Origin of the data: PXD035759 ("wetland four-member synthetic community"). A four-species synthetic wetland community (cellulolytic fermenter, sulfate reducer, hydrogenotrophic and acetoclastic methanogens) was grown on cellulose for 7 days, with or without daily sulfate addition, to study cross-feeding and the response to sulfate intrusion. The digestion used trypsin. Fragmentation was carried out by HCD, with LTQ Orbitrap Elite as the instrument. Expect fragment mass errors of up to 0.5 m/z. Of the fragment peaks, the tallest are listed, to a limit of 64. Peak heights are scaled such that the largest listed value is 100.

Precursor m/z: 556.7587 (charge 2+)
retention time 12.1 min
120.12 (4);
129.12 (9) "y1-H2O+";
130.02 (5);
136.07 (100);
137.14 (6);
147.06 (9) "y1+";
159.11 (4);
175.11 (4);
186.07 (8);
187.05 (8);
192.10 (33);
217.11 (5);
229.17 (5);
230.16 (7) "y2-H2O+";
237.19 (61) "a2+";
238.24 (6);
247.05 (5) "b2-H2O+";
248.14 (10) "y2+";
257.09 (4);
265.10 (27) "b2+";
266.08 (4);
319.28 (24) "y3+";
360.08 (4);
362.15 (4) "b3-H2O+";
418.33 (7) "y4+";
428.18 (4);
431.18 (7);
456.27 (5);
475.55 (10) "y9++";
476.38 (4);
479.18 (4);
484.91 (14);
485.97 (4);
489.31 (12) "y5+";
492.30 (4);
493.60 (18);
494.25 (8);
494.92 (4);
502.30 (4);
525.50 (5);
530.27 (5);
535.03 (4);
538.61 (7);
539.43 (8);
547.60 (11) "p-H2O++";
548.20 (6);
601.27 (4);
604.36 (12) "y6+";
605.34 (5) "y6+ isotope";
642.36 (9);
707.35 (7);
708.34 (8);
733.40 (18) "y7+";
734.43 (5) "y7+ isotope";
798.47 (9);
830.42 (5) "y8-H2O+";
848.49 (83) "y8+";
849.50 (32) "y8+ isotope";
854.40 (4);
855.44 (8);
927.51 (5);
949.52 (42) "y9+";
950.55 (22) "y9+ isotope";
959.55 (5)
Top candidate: YTDEDAVATK (confidence 99%)
Modifications: none
Chemical formula: C47H73N11O20
Calculated monoisotopic mass: 1111.5033 Da
Error: -0.4 ppm
Backbone bonds with an ion: 9 of 9
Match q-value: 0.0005
Source protein: DUF2800 domain-containing protein (Ccel_3066, B8I926)
Species: Ruminiclostridium cellulolyticum
Measured neutral mass: 1111.503 Da